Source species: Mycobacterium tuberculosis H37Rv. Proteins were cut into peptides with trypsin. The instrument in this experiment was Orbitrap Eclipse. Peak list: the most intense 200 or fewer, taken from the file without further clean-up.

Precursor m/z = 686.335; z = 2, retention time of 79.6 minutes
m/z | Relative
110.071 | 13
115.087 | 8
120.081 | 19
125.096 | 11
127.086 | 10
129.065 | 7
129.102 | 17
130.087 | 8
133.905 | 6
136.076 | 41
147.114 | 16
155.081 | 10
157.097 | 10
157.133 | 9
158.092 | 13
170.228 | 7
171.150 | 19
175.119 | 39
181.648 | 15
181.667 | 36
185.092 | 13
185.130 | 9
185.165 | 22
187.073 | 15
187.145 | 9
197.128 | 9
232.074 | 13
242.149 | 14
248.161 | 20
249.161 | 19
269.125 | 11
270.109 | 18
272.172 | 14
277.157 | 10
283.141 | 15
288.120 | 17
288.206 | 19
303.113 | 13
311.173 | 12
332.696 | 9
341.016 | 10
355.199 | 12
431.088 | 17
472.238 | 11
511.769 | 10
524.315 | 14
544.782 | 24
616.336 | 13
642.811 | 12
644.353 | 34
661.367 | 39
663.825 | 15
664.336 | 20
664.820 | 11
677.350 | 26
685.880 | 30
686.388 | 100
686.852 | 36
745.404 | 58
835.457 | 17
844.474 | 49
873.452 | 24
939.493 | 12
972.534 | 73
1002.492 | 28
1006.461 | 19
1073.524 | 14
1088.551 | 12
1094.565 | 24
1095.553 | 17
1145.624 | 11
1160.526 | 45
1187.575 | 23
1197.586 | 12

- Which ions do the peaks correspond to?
  136.08 -> imm. Y; 1002.49 -> y7; 873.45 -> y6; 1187.58 -> y9; 248.16 -> y2; 129.10 -> y1-H2O; 147.11 -> y1; 1073.52 -> y8; 524.32 -> y4; 185.09 -> b2; 642.81 -> y10²⁺; 157.10 -> a2; 130.09 -> y1-NH3

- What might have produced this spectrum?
  SPNAEWYLYTK (very strong)
Looks chimeric with: ADTIQVTPQMLR [z=2] - 175.12 -> y1; 187.07 -> b2; 288.12 -> b3; 288.21 -> y2; 644.35 -> y5; 745.40 -> y6; 844.47 -> y7; 972.53 -> y8